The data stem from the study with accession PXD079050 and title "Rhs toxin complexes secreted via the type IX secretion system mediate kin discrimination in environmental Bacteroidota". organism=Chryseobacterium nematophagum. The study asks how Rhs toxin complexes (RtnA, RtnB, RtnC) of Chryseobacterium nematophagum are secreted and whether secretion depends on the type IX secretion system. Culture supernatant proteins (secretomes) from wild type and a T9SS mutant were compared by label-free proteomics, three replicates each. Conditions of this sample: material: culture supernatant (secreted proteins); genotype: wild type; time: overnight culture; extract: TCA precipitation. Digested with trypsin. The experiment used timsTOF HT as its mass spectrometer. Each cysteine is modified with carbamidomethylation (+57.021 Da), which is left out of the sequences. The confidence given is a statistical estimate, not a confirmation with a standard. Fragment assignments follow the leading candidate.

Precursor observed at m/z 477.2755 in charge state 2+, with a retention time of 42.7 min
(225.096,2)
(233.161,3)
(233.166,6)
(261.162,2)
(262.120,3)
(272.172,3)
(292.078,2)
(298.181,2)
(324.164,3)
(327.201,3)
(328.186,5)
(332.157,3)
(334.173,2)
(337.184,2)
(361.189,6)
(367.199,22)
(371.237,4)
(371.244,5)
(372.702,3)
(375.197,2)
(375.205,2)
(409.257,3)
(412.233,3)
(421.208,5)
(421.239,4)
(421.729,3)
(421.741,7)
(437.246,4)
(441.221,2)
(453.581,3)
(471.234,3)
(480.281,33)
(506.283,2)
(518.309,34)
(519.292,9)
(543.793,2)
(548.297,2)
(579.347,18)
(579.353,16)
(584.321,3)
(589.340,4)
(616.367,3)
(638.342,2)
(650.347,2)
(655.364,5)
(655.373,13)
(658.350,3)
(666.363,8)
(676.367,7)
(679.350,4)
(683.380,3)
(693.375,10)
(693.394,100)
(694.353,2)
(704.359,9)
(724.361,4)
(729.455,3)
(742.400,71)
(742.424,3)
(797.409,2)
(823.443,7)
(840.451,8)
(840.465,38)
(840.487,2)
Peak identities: 367.20 (y3), 480.28 (y4), 579.35 (y5), 693.39 (y6), 840.47 (y7), 261.16 (b2), 375.21 (b3), 676.37 (y6-NH3), 823.44 (y7-NH3), 233.17 (a2), 262.12 (int FN), 361.19 (int FNV)
Best candidate: LFNVLGYK
Conf.: 0.99
Close rivals: n/a
Elemental formula: C47H72N10O11
Precursor mass error: -1.8 ppm
Intensity explained: 44%
Bonds covered: 5 of 7
Neutral mass: 952.536 Da
Order not shown by the fragments: G6-K8